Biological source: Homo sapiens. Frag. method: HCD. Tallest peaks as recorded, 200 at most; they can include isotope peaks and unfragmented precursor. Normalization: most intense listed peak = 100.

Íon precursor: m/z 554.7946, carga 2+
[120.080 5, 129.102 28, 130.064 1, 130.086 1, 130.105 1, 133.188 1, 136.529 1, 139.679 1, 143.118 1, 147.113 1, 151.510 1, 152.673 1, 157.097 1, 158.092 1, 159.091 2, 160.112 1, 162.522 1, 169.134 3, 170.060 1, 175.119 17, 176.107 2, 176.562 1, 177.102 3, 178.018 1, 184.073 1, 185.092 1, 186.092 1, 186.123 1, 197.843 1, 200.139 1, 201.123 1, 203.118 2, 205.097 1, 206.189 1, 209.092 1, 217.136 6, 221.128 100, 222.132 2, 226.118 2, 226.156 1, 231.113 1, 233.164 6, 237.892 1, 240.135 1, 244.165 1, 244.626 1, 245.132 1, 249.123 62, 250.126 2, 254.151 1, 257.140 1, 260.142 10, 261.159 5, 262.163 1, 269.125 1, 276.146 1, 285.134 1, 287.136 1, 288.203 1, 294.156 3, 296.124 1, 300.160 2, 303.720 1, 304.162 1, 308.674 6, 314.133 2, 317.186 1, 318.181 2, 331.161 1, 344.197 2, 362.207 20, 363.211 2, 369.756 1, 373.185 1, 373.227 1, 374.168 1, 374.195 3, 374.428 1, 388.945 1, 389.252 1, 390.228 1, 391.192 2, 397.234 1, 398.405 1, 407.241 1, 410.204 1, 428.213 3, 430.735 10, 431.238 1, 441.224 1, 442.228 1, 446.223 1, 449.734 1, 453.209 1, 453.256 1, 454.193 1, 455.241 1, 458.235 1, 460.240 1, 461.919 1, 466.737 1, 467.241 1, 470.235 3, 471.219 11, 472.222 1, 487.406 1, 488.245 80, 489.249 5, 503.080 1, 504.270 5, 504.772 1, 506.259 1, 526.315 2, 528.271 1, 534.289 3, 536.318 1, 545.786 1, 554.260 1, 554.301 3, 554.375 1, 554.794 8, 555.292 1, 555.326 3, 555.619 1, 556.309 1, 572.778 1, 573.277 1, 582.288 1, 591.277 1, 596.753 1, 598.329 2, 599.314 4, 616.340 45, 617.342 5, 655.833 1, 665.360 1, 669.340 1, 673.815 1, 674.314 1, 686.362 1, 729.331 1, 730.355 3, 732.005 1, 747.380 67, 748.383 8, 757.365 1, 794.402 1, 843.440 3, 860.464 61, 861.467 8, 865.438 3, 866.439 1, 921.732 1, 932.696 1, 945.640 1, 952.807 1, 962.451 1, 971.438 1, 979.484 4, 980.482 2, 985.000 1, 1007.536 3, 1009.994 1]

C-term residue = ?
Arginine [R].

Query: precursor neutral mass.
1107.575 Da, i.e. (m/z − 1.00728) × 2.

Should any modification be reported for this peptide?
Modifications to report: none.

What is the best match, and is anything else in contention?
TFLMKPSER
Conf.: 0.99
Competing matches: none

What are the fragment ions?
175.12	y1
304.16	y2
391.19	y3
488.25	y4
244.63	y4 2+
616.34	y5
308.67	y5 2+
747.38	y6
374.20	y6 2+
860.46	y7
430.74	y7 2+
1007.54	y8
504.27	y8 2+
249.12	b2
362.21	b3
158.09	y1-NH3
287.14	y2-NH3
373.19	y3-H2O
374.17	y3-NH3
470.24	y4-H2O
471.22	y4-NH3
598.33	y5-H2O
599.31	y5-NH3
300.16	y5-NH3 2+
730.36	y6-NH3
843.44	y7-NH3
231.11	b2-H2O
344.20	b3-H2O
221.13	a2
545.79	prec-H2O 2+
554.79	prec 2+
157.10	internal PS-CO
185.09	internal PS
217.14	internal LM-CO
226.16	internal KP
233.16	internal FL-CO
245.13	internal LM
260.14	internal MK
261.16	internal FL
296.12	internal PSE-H2O
314.13	internal PSE
373.23	internal LMK
442.23	internal KPSE
120.08	imm F
222.13	a2 iso1
250.13	b2 iso1
262.16	internal FL iso1
363.21	b3 iso1
431.24	y7 2+ iso1
472.22	y4-NH3 iso1
489.25	y4 iso1
504.77	y8 2+ iso1
555.29	prec 2+ iso1
617.34	y5 iso1
748.38	y6 iso1
861.47	y7 iso1

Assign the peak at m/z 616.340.
m/z 616.340 represents y5, namely the last 5 residues (KPSER), charge 1+.

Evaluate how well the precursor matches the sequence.
From the calculated m/z, 554.7946, an error of 0.0 ppm follows.

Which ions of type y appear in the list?
y1, y2, y3, y4, y5, y6, y7 and y8.

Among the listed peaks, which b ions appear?
b2 and b3.